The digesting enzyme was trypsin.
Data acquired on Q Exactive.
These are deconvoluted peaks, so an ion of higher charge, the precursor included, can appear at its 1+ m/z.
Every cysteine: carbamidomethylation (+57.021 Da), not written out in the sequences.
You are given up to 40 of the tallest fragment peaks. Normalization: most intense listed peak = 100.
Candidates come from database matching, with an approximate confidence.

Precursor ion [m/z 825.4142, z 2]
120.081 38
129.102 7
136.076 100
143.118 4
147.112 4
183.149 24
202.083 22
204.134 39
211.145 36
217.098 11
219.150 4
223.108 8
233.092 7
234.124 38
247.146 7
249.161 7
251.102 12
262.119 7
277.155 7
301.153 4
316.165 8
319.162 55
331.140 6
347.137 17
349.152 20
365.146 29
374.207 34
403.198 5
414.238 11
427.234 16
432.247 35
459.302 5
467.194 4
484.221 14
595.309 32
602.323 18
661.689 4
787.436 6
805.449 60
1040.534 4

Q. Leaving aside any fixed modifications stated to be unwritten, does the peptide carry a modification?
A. Yes. To report: deamidation on N12.

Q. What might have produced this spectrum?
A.
#1 YSNFVSFPLYLN(deam)GK: 99%

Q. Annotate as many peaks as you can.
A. y1 (147.112), y2 (204.134), y3 (319.162), y4 (432.247), y5 (595.309), y7 (805.449), b2 (251.102), b3 (365.146), y1-18 (129.102), y3-18 (301.153), y4-18 (414.238), b2-18 (233.092), b3-18 (347.137), a2 (223.108), internal-PL-28 (183.149), internal-SN (202.083), internal-PL (211.145), internal-FV-28 (219.150), internal-NF-28 (234.124), internal-FV (247.146), internal-LY-28 (249.161), internal-NF (262.119), internal-LY (277.155), internal-SNF-18 (331.140), internal-SNF (349.152), internal-PLY (374.207), internal-PLYLN(deam) (602.323), imm. F (120.081), imm. Y (136.076)

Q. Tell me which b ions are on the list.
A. b2 and b3.

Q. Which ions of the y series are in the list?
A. y1, y2, y3, y4, y5 and y7.